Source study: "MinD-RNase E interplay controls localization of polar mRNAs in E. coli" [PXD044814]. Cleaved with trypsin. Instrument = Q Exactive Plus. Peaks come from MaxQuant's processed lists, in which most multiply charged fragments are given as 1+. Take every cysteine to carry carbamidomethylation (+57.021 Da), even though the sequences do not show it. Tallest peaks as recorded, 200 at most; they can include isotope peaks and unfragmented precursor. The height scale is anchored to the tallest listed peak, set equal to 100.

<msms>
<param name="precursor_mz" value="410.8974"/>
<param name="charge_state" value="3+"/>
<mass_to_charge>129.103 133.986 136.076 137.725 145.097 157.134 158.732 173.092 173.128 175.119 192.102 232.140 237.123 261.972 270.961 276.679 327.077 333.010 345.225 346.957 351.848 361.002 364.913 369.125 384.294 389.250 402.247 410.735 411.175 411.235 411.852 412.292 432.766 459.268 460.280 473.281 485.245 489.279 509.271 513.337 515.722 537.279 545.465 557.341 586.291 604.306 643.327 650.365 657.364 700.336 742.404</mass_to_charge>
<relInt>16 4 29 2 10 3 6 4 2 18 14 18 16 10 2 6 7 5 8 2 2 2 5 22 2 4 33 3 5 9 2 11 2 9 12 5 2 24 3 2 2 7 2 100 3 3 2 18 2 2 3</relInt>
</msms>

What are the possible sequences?
KALVTGGDSGIGR (near certain, 99%)

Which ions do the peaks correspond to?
[(175.12, "y1+"), (232.14, "y2+"), (276.68, "b6-H2O++"), (345.23, "y3+"), (402.25, "y4+"), (489.28, "y5+"), (513.34, "b5+"), (586.29, "y6-H2O+"), (604.31, "y6+"), (700.34, "y8-H2O+"), (742.40, "b8+")]

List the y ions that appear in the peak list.
y1, y2, y3, y4, y5 and y6.

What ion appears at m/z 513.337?
For m/z 513.337, the assignment is b5+: the first 5 residues (KALVT), charge 1+.